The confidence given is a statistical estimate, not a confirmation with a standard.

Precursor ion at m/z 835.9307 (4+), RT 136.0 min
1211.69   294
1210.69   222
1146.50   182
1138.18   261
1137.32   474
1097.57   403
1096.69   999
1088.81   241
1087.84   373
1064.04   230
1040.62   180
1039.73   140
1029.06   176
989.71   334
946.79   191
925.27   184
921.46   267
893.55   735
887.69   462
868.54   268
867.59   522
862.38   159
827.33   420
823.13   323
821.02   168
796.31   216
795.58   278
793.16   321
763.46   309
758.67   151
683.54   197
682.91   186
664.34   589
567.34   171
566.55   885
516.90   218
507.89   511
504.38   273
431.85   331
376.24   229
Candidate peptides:
1. (tmt)-VSTFVVSTVNTQDPHVNAFFQEC(cam)QK(tmt) | high
PTMs: a TMT 6/10/11-plex tag on the N-terminus, carbamidomethylation on C23 and a TMT 6/10/11-plex tag on K25
Molecular formula: C143[13C]8H232N36[15N]2O45S
Theoretical neutral mass: 3339.6964 Da
Precursor error: -0.8 ppm
Share of listed intensity explained: 46%
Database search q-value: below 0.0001
Protein match: Dedicator of cytokinesis protein 10 (DOCK10, Q96BY6)
Species: Homo sapiens
Residues whose order the peaks leave open: V1-V5, S7-T8, P14-A18, Q21-C23
Matched peaks:
y1 376.24
y2 504.38
y5 921.46
y12^2+ 867.59
y13^2+ 925.27
y15^2+ 1039.73
y16^2+ 1096.69
y17^2+ 1146.50
y19^3+ 827.33
b5 763.46
b6 862.38
b6^2+ 431.85
b11^2+ 682.91
b18^2+ 1064.04
b19^2+ 1137.32
b20^2+ 1210.69
b13-H2O^2+ 795.58
y3 or b4 664.34

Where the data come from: The sample was sourced from Homo sapiens. Enzyme: trypsin. Instrument = Orbitrap Fusion; fragmentation = CID. MS2 resolution: low (0.5 m/z tolerance).